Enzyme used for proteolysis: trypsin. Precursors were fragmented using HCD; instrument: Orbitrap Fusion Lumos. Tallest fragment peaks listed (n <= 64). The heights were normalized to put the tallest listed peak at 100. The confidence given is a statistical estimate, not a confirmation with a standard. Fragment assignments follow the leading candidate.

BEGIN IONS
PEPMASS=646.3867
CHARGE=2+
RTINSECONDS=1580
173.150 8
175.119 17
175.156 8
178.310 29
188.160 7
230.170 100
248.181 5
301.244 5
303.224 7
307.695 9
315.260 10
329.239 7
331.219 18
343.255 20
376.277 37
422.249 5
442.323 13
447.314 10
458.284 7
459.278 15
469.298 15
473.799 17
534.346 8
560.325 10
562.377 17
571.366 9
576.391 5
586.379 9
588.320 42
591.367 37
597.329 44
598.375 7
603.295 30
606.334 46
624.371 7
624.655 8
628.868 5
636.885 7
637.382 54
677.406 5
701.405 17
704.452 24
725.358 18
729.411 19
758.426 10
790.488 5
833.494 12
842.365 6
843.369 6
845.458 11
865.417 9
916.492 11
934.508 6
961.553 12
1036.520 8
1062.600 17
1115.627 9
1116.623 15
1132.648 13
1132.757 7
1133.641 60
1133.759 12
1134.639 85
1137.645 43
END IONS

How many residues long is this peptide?
8 residues long.

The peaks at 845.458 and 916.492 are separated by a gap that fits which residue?
Gap: 71.034 | Match: alanine (A) | Residue mass: 71.037

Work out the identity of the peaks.
y1 +K(+229.16) (376.277), y2 +A (447.314), y3 +S (534.346), y4 +G (591.367), y5 +I (704.452), y6 +E (833.494), y7 +Q (961.553), b1 +(+229.16)-T (331.219), b2 +Q (459.278), b3 +E (588.320), b4 +I (701.405), b5 +G (758.426), b6 +S (845.458), b7 +A (916.492), a1 (303.224), a3 (560.325), precursor-H2O 2+ (637.382), tag ion (230.170)

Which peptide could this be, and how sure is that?
(+229.16)-TQEIGSAK(+229.16) - 99%
Looks chimeric with: (+229.16)-DRIDSVK(+229.16) (2+, m/z 645.89): y3 (562.377), y4 (677.406), b4 (729.411), y5 (790.488)